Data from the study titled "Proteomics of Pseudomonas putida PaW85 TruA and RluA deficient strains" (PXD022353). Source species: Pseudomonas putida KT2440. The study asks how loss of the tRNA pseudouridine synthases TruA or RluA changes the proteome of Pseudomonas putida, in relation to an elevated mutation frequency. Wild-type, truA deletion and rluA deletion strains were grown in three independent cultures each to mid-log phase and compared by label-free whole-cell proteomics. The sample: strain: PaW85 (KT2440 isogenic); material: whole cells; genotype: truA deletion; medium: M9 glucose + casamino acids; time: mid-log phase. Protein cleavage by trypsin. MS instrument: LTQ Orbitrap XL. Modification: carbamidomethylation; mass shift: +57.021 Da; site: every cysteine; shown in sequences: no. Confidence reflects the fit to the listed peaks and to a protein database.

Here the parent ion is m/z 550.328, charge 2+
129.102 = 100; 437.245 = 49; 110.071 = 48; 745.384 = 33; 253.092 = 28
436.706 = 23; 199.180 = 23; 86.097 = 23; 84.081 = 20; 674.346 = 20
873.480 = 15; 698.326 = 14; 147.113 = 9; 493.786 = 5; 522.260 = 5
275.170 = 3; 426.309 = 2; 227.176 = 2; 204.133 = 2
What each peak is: imm K-17 at 84.081; imm L/I at 86.097; y1-18 at 129.102; y1 at 147.113; a2 at 199.180; y2 at 204.133; b2 at 227.176; y3 at 275.170; b4 at 426.309; y10(2+) at 437.245; y11(2+) at 493.786; y8 at 674.346; y9 at 745.384; y10 at 873.480
Proposed peptide: LLKAGAAAEAGK (99%)
Mods: none | Explained intensity: 72% | Cleavages seen: 7 of 11 | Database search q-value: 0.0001 | From protein: Protein RecA (recA, Q88ME4) | Residues: 326-337 | Order not fixed by the main ion series: G5-E9